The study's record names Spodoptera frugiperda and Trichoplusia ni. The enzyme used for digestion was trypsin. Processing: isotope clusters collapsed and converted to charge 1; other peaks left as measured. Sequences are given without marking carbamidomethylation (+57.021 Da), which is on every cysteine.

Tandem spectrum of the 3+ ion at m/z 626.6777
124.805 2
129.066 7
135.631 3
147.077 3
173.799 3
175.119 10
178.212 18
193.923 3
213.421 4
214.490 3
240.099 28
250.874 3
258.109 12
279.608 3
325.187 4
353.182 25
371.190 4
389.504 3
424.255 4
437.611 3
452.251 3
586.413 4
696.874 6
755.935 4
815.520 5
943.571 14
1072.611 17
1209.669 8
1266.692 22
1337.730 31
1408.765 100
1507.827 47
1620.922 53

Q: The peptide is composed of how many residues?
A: Peptide length = 17 residues.

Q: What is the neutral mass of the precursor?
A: Applying (m/z − 1.00728) × 3 yields 1877.011 Da.

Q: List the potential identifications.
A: EQLVAAGHEQTQAIVKR
Estimated probability: 99%

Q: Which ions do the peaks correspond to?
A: 175.12: y1 +R, 943.57: y8, 1072.61: y9 +E, 1209.67: y10 +H, 1266.69: y11 +G, 1337.73: y12 +A, 1408.77: y13 +A, 1507.83: y14 +V, 1620.92: y15 +L, 258.11: b2 +EQ, 371.19: b3 +L, 240.10: b2-H2O, 353.18: b3-H2O, 452.25: b4-H2O, 129.07: internal AG

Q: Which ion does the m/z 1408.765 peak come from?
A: m/z 1408.765 is assigned as y13, that is, the last 13 residues (AAGHEQTQAIVKR), charge 1+.

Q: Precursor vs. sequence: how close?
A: theoretical_mz=626.6779; error=-0.3 ppm.

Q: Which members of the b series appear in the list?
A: b2 and b3.